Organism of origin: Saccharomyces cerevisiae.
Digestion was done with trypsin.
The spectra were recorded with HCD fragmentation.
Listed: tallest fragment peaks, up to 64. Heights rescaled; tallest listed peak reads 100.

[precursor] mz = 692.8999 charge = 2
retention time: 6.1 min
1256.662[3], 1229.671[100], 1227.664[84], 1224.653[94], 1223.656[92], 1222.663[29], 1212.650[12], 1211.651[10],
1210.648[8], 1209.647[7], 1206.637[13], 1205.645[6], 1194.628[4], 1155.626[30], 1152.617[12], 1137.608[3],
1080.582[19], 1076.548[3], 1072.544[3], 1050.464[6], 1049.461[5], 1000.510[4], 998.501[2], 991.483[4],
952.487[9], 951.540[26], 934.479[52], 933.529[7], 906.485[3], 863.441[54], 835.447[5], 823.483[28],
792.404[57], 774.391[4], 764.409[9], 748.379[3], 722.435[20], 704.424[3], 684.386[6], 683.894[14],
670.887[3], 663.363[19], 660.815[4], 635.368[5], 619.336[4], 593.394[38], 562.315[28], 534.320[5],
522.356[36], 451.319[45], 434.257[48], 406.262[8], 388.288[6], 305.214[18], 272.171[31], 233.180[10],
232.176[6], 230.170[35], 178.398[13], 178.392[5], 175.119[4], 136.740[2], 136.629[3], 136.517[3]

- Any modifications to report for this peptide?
  Yes. Modification list: a TMTpro tag on the N-terminus and a TMTpro tag on K7.

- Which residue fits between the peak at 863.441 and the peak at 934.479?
  Gap of 71.038 observed, consistent with residue mass 71.037 for alanine (A).

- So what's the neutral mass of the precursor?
  M = (m/z − 1.00728) × 2 = 1383.785 Da.

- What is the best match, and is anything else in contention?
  {"[+304.2071]-EQTEAAK[+304.2071]": "99%"}

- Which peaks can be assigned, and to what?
  y1 at 451.32, y2 at 522.36, y3 at 593.39, y4 at 722.44, y5 at 823.48, y6 at 951.54, b1 at 434.26, b2 at 562.32, b3 at 663.36, b4 at 792.40, b5 at 863.44, b6 at 934.48, y4-H2O at 704.42, y6-H2O at 933.53, b4-H2O at 774.39, a1 at 406.26, a2 at 534.32, a3 at 635.37, a4 at 764.41, a5 at 835.45, a6 at 906.49, p-H2O(2+) at 683.89, p-NH3(2+) at 684.39, whole tag at 305.21

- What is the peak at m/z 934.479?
  m/z 934.479, ion b6, the first 6 residues (EQTEAA), charge 1+.

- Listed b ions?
  b1, b2, b3, b4, b5 and b6.

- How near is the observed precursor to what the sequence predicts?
  By calculation the m/z is 692.9000, which means an error of -0.2 ppm.